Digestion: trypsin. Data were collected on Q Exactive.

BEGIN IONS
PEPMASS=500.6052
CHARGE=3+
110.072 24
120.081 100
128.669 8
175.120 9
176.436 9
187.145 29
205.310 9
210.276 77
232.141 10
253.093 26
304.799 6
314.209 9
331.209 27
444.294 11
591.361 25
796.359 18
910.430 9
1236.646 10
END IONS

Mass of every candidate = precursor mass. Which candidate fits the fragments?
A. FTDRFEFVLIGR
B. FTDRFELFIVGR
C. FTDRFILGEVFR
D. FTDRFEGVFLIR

Select B (FTDRFELFIVGR).

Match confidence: 0.99
Annotation:
- Imm-F, 120.081
- y(1), 175.120
- y(2), 232.141
- y(3), 331.209
- y(4), 444.294
- y(5), 591.361
- b(6), 796.359